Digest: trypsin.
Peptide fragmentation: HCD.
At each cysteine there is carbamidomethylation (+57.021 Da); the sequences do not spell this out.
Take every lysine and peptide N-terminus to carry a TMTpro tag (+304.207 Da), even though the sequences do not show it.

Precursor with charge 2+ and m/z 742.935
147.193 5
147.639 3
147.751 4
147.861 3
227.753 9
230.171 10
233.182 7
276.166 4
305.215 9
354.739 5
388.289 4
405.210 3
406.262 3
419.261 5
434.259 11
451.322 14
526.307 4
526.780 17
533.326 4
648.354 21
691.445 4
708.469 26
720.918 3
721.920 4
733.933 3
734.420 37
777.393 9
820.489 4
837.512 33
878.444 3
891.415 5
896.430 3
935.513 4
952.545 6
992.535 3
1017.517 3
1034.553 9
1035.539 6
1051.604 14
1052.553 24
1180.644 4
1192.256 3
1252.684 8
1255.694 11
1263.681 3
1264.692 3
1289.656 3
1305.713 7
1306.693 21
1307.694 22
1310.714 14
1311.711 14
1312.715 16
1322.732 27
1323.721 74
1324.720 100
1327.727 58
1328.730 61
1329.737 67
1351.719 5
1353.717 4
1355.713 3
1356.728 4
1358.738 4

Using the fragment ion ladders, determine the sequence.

Precursor m/z 742.935 at 2+ works out to 1483.855 Da neutral mass.

y ions read from the C-terminal end; the starting point is water plus a proton (19.018):
y1 451.322: +432.304 = K(+304.21)
y3 708.469: +257.147 = a gap consistent with R + T
y4 837.512: +129.043 = E
y5 952.545: +115.033 = D
y6 1051.604: +99.059 = V
Between the last y ion and the whole peptide (MH+): 433.26 = E with the terminal +304.21

b ladder, read from the N-terminal end, beginning with a proton (1.007):
b1 434.259: +433.252 = E with the terminal +304.21
b2 533.326: +99.067 = V
b3 648.354: +115.028 = D
b4 777.393: +129.039 = E
b5 878.444: +101.051 = T
b6 1034.553: +156.109 = R
Remainder from the last b ion to MH+ minus water: 432.30 = K(+304.21)

For the matched peptide, EVDETRK, the calculated mass is 1483.849 Da.

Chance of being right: 99%
Identified fragments:
305.215 cleaved tag
406.262 a1+
419.261 y4++
434.259 b1+
451.322 y1+
526.307 y6++
533.326 b2+
648.354 b3+
691.445 y3-NH3+
708.469 y3+
733.933 p-H2O++
734.420 p-NH3++
777.393 b4+
820.489 y4-NH3+
837.512 y4+
878.444 b5+
935.513 y5-NH3+
952.545 y5+
1017.517 b6-NH3+
1034.553 b6+
1051.604 y6+